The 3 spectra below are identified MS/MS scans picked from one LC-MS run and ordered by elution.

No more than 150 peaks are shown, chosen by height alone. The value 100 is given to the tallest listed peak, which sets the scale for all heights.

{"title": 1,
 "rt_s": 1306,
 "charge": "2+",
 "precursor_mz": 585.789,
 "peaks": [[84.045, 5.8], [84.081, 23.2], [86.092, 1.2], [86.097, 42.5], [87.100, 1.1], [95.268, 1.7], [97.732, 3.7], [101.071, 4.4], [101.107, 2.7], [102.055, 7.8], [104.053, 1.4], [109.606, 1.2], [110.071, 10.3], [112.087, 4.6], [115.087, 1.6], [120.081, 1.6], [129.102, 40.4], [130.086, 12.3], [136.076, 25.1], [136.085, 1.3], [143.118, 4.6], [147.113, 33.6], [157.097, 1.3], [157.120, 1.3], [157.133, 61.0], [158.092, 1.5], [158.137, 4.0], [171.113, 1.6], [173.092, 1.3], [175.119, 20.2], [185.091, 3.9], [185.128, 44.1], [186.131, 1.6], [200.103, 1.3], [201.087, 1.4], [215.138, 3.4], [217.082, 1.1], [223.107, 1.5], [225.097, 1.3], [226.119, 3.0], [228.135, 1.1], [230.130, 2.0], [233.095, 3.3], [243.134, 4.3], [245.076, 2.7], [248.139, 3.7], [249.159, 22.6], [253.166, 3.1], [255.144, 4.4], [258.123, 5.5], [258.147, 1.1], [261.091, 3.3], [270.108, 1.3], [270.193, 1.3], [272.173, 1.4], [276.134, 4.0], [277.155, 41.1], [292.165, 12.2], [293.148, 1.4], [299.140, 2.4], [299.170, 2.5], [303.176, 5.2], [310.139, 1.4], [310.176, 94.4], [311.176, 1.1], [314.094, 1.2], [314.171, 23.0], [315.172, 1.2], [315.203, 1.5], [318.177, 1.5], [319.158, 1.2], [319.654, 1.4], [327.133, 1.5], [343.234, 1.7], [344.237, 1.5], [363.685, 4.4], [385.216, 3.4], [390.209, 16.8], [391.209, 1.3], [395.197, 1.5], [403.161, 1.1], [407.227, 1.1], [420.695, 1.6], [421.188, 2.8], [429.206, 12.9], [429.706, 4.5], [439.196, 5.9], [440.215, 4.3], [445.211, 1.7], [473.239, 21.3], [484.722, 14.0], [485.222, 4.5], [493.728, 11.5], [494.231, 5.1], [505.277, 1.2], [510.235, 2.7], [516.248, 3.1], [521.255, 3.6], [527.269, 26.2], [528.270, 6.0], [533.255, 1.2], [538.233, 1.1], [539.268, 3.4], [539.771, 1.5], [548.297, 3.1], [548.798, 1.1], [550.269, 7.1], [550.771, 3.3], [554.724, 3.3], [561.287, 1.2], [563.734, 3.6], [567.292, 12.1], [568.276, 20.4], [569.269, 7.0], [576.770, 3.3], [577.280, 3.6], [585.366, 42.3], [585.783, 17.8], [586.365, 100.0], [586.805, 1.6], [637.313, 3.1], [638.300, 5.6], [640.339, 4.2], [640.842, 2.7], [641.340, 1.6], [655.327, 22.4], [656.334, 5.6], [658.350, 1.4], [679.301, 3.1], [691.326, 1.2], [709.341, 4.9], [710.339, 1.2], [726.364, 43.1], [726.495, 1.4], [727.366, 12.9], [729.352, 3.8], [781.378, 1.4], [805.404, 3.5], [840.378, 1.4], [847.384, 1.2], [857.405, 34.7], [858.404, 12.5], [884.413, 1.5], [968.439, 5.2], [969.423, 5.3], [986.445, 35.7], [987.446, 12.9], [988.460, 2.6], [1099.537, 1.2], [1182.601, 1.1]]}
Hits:
- ALEMAQHSQR [confident]
Molecular formula: C47H79N17O16S
Order not shown by the fragments: none
Assigned peaks: y1 = 175.119, y2 = 303.176, y3 = 390.209, y4 = 527.269, y5 = 655.327, y6 = 726.364, y6++ = 363.685, y7 = 857.405, y7++ = 429.206, y8 = 986.445, y8++ = 493.728, y9 = 1099.537, y9++ = 550.269, b2 = 185.128, b3 = 314.171, b4 = 445.211, b5 = 516.248, y1-NH3 = 158.092, y5-H2O = 637.313, y5-NH3 = 638.300, y5-H2O++ = 319.158, y5-NH3++ = 319.654, y6-NH3 = 709.341, y7-NH3 = 840.378, y7-NH3++ = 420.695, y8-H2O = 968.439, y8-NH3 = 969.423, y8-H2O++ = 484.722, a2 = 157.133, p-NH3++ = 577.280, p++ = 585.783, internal-AQ = 200.103, internal-LE-CO = 215.138, internal-HS = 225.097, internal-EM-CO = 233.095, internal-LE = 243.134, internal-EM = 261.091, E-H2O immonium = 84.045, L/I immonium = 86.097, Q immonium = 101.071, E immonium = 102.055, M immonium = 104.053, H immonium = 110.071, R-NH3 immonium = 112.087, L/I immonium 13C = 87.100, a2 13C = 158.137, b2 13C = 186.131, b3 13C = 315.172, y3 13C = 391.209, y7++ 13C = 429.706, y8-H2O++ 13C = 485.222, y8++ 13C = 494.231, y4 13C = 528.270, y9++ 13C = 550.771, y5 13C = 656.334, y6-NH3 13C = 710.339, y6 13C = 727.366, y7 13C = 858.404, y8 13C = 987.446

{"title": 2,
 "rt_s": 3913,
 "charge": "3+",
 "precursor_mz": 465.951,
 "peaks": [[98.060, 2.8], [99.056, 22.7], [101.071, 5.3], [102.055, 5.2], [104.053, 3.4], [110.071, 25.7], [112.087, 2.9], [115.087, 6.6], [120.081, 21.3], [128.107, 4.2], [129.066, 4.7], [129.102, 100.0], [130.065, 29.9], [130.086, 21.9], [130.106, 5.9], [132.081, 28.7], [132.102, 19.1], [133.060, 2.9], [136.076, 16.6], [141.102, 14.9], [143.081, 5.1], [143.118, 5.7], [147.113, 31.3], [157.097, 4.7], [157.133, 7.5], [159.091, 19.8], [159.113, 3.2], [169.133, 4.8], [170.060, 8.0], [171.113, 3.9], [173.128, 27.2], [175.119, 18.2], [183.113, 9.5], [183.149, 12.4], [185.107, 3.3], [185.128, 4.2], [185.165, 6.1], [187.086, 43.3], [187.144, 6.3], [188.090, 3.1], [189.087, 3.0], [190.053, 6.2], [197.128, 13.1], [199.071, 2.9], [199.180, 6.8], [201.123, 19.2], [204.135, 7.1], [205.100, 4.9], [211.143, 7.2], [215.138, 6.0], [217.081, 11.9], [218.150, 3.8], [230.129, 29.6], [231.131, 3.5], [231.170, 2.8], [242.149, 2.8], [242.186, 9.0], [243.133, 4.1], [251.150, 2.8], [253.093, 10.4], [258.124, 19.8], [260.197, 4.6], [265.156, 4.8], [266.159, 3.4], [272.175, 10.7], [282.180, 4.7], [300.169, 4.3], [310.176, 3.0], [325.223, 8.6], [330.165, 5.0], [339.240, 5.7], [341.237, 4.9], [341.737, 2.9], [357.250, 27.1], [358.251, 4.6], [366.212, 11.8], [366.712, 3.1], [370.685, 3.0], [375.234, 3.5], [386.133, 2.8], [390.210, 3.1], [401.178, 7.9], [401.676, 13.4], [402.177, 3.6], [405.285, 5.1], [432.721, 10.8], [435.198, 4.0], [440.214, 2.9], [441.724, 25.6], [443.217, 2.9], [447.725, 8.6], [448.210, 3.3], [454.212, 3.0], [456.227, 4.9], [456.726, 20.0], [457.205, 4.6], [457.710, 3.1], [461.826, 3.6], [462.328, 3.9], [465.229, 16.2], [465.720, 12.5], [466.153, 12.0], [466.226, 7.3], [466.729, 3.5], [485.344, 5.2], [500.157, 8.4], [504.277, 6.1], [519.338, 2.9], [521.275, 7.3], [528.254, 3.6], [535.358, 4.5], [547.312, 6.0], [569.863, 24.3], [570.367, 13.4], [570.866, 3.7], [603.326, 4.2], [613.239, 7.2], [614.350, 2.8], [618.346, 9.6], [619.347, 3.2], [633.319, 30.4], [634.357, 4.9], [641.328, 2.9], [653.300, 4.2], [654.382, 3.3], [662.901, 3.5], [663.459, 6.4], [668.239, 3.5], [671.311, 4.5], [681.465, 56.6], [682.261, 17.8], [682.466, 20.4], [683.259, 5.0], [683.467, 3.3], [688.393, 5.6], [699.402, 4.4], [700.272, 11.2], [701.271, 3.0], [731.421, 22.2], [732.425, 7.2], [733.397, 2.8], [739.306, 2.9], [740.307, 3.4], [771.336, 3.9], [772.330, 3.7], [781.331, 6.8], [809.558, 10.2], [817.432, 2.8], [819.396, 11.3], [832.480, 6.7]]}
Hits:
- AWTDIKPVKPIK [confident]
Molecular formula: C67H110N16O16
Order not shown by the fragments: P7-V8
Assigned peaks: y1 = 147.113, y2 = 260.197, y3 = 357.250, y4 = 485.344, y6 = 681.465, y6++ = 341.237, y7 = 809.558, y7++ = 405.285, y8++ = 461.826, y9++ = 519.338, y10++ = 569.863, y11++ = 662.901, b2 = 258.124, y1-H2O = 129.102, y1-NH3 = 130.086, y2-H2O = 242.186, y3-H2O = 339.240, a2 = 230.129, internal-KPV = 325.223, internal-TDI = 330.165, internal-PVKPI = 535.358, W immonium = 159.091, y1-H2O 13C = 130.106, a2 13C = 231.131, y6++ 13C = 341.737, y3 13C = 358.251, y8++ 13C = 462.328, y10++ 13C = 570.367, y10++ 13C2 = 570.866, y6 13C = 682.466, y6 13C2 = 683.467

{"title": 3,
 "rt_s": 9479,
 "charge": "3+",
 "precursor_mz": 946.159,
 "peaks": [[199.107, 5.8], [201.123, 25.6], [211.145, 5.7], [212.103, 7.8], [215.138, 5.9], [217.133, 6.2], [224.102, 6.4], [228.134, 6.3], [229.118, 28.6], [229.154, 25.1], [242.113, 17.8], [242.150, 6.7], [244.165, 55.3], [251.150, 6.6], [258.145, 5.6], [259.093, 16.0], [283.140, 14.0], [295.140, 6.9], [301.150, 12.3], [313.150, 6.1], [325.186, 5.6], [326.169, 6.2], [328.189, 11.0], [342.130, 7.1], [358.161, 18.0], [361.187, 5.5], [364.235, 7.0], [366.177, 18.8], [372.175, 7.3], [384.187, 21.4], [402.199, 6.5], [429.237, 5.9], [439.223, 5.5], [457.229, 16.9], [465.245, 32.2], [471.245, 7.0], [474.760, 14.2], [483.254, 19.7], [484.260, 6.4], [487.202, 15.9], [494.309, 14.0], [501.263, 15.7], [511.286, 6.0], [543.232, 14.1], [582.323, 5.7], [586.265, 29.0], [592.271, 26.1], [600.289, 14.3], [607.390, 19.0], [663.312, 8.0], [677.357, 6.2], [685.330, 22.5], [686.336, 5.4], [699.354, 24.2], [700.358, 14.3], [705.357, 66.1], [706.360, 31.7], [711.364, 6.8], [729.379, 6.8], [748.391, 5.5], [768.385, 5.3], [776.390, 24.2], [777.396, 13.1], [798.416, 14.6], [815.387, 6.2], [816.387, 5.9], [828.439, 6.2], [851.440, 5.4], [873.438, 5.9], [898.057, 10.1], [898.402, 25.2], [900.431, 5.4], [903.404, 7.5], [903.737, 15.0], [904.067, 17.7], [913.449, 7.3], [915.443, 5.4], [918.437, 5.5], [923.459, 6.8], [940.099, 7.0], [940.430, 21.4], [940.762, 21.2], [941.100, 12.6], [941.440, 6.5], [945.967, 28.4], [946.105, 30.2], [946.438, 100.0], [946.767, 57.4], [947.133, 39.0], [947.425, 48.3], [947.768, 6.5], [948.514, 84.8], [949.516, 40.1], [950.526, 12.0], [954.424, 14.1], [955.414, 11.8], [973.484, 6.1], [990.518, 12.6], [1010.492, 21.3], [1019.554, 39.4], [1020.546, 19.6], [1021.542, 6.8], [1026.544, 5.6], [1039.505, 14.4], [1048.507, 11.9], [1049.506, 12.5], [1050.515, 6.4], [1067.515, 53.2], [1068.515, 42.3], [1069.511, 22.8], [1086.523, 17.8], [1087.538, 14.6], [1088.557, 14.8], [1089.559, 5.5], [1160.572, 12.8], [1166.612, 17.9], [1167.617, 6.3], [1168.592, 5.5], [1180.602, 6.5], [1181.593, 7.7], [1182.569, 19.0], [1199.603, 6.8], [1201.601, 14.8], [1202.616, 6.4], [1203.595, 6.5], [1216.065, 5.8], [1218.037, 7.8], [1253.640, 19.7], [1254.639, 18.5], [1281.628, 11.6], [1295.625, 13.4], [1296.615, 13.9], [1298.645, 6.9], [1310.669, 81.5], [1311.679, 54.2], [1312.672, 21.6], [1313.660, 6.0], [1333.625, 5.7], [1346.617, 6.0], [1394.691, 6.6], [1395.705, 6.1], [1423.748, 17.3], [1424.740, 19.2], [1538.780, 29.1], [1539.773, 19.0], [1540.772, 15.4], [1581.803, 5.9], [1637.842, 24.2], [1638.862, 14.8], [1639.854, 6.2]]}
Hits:
- AAGTTVVEVEEIVDIGSFAPEDIHIPK [confident]
Molecular formula: C127H202N30O43
Order not shown by the fragments: A1-T4, V7-E8, P20-D22, H24-I25, P26-K27
Assigned peaks: y2 = 244.165, y4 = 494.309, y5 = 607.390, y8 = 948.514, y8++ = 474.760, y9 = 1019.554, y10 = 1166.612, y11 = 1253.640, y12 = 1310.669, y13 = 1423.748, y14 = 1538.780, y15 = 1637.842, y21++ = 1168.592, b4 = 301.150, b5 = 402.199, b6 = 501.263, b8 = 729.379, b9 = 828.439, b11 = 1086.523, b12 = 1199.603, b4-H2O = 283.140, b5-H2O = 384.187, b6-H2O = 483.254, b7-H2O = 582.323, b8-H2O = 711.364, b12-H2O = 1181.593, internal-IGS = 258.145, internal-PED = 342.130, internal-EVE = 358.161, internal-IHI = 364.235, internal-DIH = 366.177, internal-EEI = 372.175, internal-VEVE = 457.229, internal-VEEI = 471.245, internal-EVEE = 487.202, internal-PEDIH = 592.271, internal-PEDIHI = 705.357, b6-H2O 13C = 484.260, internal-PEDIHI 13C = 706.360, y8 13C = 949.516, y8 13C2 = 950.526, y10 13C = 1167.617, y11 13C = 1254.639, y12 13C = 1311.679, y12 13C2 = 1312.672, y13 13C = 1424.740, y14 13C = 1539.773, y14 13C2 = 1540.772

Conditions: The sample analysed here came from Mus musculus. Sample details: material: whole brain; genotype: microglia-specific Grb2 knockout (Cx3cr1-Cre Grb2 fl/fl); health: hydrocephalus. Enzymatic digestion was performed using trypsin. MS instrument: Q Exactive Plus | fragmentation: HCD.